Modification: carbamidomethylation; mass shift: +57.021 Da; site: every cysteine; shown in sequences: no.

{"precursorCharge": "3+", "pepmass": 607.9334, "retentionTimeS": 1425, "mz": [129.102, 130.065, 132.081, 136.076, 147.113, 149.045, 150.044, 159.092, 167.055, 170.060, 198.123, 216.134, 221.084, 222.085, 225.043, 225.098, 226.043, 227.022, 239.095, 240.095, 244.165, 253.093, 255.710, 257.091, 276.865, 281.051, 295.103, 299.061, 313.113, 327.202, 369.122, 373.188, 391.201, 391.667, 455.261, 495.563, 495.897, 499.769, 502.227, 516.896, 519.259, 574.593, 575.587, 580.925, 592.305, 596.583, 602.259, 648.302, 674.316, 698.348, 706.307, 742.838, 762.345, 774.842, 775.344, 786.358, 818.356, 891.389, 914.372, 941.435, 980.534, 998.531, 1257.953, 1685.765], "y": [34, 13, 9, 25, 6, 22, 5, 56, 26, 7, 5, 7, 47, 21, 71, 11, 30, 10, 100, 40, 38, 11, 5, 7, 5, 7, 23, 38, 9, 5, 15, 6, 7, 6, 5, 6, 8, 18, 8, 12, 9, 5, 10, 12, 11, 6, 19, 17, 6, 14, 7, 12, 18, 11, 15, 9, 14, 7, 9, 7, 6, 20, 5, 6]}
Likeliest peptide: WSHDKYNENEQM(ox)PK (99%)
Share of listed intensity explained: 36%; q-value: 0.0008
Peaks accounted for: y1-H2O = 129.102, imm(Y) = 136.076, y1 = 147.113, imm(W) = 159.092, y2 = 244.165, y3-CH4SO = 327.202, y3-H2O = 373.188, y3 = 391.201, y4-CH4SO = 455.261, y4-NH3 = 502.227, y12 3+ = 516.896, y4 = 519.259, p-NH3 3+ = 602.259, y5 = 648.302, y11-CH4SO 2+ = 674.316, y6-CH4SO = 698.348, y11 2+ = 706.307, y12-CH4SO 2+ = 742.838, y6 = 762.345, y12 2+ = 774.842, y12 2+ iso1 = 775.344, y13-CH4SO 2+ = 786.358, y13 2+ = 818.356, y7 = 891.389, b7-NH3 = 914.372, y8-CH4SO = 941.435

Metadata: Enzyme: trypsin. The mass spectrometer was Orbitrap Fusion.